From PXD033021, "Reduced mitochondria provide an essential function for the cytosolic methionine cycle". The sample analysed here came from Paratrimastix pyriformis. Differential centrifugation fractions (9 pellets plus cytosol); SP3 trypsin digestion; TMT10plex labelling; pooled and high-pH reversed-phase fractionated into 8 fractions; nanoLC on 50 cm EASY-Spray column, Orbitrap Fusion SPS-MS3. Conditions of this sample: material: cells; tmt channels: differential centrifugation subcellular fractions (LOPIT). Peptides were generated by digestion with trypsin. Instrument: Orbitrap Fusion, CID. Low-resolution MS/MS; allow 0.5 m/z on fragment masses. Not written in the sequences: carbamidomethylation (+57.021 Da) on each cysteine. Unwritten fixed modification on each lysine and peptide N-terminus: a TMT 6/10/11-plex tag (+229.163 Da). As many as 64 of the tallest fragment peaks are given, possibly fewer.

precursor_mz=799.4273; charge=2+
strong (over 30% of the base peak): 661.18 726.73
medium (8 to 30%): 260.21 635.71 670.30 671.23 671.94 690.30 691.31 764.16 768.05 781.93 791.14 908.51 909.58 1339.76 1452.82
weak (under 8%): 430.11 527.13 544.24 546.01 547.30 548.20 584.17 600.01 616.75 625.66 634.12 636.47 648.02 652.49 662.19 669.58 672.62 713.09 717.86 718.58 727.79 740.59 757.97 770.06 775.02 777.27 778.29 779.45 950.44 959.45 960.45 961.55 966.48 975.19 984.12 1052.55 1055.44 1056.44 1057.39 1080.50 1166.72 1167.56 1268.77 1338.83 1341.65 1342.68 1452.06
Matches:
1) M[Oxidation]AVTFIGNSTAIQ (prob. 0.80)
Measured neutral mass: 1596.840 Da
Fragment annotation:
m/z 260.21: y2+
m/z 547.30: b3+
m/z 548.20: b3+ isotope
m/z 690.30: y7+
m/z 908.51: b6+
m/z 950.44: y9+
m/z 1166.72: b9+
m/z 1338.83: b11+